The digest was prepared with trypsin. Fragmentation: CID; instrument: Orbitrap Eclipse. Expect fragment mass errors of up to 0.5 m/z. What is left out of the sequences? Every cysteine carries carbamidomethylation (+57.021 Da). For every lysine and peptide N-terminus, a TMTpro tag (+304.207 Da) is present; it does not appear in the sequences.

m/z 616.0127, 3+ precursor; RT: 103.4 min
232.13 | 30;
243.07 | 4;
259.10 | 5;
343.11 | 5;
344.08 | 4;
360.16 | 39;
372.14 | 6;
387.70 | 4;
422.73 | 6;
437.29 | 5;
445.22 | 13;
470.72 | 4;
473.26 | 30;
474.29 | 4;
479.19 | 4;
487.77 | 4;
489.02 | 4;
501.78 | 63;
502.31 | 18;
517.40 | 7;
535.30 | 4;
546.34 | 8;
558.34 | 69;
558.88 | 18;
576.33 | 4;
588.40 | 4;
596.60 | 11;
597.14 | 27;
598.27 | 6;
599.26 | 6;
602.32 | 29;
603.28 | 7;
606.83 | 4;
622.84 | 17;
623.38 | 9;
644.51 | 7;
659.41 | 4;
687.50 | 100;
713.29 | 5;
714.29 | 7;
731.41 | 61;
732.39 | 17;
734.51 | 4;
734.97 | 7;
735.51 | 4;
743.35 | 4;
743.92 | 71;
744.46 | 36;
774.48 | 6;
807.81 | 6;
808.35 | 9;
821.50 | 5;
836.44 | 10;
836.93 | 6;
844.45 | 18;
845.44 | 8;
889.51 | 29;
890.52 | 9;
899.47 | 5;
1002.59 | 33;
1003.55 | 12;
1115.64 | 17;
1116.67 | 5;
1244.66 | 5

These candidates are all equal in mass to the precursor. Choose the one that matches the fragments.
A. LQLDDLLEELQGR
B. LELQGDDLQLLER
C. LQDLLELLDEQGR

It is A, LQLDDLLEELQGR. Count the b and y ions that match: 15 for A, 1 for B and 5 for C.

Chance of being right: 0.99
Explained peaks: 232.13 (y2); 360.16 (y3); 422.73 (y7^2); 445.22 (b5^2); 473.26 (y4); 474.29 (y4+i); 479.19 (y8^2); 501.78 (b6^2); 546.34 (b2); 558.34 (b7^2); 602.32 (y5); 603.28 (y5+i); 622.84 (b8^2); 659.41 (b3); 687.50 (b9^2); 714.29 (y6-17); 731.41 (y6); 732.39 (y6+i); 734.97 (b10-18^2); 743.92 (b10^2); 774.48 (b4); 808.35 (b11^2); 836.44 (b12^2); 844.45 (y7); 845.44 (y7+i); 889.51 (b5); 890.52 (b5+i); 1002.59 (b6); 1003.55 (b6+i); 1115.64 (b7); 1116.67 (b7+i); 1244.66 (b8)